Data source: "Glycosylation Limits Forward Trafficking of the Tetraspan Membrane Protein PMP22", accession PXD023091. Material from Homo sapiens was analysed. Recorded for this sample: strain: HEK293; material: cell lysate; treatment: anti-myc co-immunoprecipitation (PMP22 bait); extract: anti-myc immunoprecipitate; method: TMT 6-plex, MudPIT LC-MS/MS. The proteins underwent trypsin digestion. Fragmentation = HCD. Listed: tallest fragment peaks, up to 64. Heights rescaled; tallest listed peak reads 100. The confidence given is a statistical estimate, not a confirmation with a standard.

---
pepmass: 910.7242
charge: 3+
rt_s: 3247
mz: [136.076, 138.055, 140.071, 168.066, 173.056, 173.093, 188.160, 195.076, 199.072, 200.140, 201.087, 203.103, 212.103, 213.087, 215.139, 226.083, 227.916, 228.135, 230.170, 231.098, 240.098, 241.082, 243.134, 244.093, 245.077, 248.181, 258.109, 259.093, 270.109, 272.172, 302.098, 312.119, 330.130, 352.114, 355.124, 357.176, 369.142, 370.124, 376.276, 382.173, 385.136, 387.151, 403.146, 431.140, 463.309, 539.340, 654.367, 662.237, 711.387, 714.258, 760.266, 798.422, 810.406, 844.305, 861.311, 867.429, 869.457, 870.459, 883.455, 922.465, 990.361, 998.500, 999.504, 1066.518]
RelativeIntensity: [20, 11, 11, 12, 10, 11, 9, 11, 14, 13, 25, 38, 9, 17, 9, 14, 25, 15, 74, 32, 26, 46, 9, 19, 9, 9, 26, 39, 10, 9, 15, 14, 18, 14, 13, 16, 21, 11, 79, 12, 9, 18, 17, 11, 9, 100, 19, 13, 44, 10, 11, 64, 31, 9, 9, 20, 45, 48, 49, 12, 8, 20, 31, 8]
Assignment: TEGDEEAEEEQEENLEASGDYK[TMT6plex], 99%
Modifications: a TMT 6/10/11-plex tag on K22
Molecular formula: C108[13C]4H169N26[15N]O52
Error: -0.2 ppm
Intensity explained: 55%
Bonds covered: 11 of 21
Organism: Homo sapiens
Measured neutral mass: 2729.151 Da
Peak annotations: 539.340: y2; 376.276: y1; 230.170: tag ion; 798.422: y5; 870.459: y6 iso1; 869.457: y6; 711.387: y4; 203.103: a2; 231.098: b2; 369.142: int. EEQ-H2O; 136.076: Imm-Y; 998.500: y7; 654.367: y3; 387.151: int. EEQ; 330.130: int. EEA; 403.146: b4; 213.087: b2-H2O; 357.176: int. ENL; 302.098: int. EGD; 312.119: int. EEA-H2O; 431.140: int. EGDE; 270.109: b3-H2O; 714.258: b7-H2O; 385.136: b4-H2O; 861.311: b8; 990.361: b9